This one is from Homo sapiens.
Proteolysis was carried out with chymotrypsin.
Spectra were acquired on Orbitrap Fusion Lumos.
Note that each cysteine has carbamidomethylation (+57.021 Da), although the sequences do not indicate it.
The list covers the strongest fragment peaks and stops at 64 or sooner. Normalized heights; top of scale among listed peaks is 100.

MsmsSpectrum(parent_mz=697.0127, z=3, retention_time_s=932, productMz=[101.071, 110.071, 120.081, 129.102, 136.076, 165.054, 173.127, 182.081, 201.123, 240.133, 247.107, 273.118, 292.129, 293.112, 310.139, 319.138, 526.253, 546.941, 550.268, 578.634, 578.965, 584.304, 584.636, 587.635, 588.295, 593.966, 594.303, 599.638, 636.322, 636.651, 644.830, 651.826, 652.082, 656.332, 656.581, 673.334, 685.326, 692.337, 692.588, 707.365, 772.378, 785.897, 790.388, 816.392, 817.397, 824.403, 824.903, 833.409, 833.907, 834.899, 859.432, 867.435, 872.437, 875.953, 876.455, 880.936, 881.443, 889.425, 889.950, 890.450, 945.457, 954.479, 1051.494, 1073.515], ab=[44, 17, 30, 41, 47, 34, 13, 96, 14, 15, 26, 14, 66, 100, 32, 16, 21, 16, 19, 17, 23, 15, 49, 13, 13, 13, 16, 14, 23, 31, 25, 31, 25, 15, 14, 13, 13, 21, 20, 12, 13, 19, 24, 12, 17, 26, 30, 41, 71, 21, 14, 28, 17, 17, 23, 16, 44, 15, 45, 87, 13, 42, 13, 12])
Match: SGQKGKQQ(+0.98)TESKGSFSIQY, 45%; alternatively SGQKGKQ(+0.98)QTESKGSFSIQY, 45%
These differ only in where the modification sits.
Source protein: Semenogelin-1 (SEMG1, P04279)
Neutral mass: 2088.016 Da
Ions assigned under the best match: 293.11 is y2-NH3; 182.08 is y1; 890.45 is b17++; 833.91 is b16++; 292.13 is y2-H2O; 136.08 is imm(Y); 101.07 is imm(Q); 881.44 is b17-H2O++; 954.48 is b18++; 310.14 is y2; 824.90 is b16-H2O++; 120.08 is imm(F); 644.83 is b12++; 790.39 is b15++; 636.32 is b12-NH3++; 201.12 is SI internal; 273.12 is b3; 945.46 is b18-H2O++; 673.33 is b13++; 173.13 is SI-CO internal; 1073.52 is b10; 816.39 is y14++